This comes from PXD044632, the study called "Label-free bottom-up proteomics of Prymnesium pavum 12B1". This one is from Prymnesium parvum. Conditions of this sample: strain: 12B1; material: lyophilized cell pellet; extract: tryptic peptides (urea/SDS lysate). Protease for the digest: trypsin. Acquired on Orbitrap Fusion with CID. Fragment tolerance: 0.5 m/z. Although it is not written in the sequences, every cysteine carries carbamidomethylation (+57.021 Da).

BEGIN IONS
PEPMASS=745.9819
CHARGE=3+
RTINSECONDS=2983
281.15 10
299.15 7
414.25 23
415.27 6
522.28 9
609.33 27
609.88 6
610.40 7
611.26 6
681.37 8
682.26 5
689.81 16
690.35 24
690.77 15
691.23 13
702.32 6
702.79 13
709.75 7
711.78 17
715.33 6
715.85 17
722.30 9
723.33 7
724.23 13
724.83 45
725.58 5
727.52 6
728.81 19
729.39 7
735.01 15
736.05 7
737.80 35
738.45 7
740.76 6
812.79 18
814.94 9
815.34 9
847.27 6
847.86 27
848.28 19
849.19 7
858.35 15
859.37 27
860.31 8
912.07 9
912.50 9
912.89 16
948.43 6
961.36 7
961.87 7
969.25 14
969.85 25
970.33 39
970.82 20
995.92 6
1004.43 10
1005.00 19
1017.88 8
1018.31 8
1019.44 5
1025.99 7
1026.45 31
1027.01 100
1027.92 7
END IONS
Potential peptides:
1. GKLDEAEDNMNCHLSNCTK, 99%
Mods: only the fixed ones
Formula: C87H142N28O35S3
Error: -5.2 ppm
Backbone bonds with an ion: 8 of 18
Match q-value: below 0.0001
From protein: Small nuclear ribonucleoprotein Sm D3 (AB1Y20_007072, A0AB34J2L5)
Location: 32-50
Organism: Prymnesium parvum
Stretches of unproven order: G1-K2, A6-D8, N9-C12, L14-S15, N16-K19
Ion assignments:
281.15: b3-18
299.15: b3
414.25: b4
415.27: b4+i
522.28: y4
609.33: y5 or b11^2
722.30: y6
847.27: y14^2
858.35: b8
859.37: y7
860.31: y7+i
912.07: y15^2
969.85: y16^2
1025.99: y17^2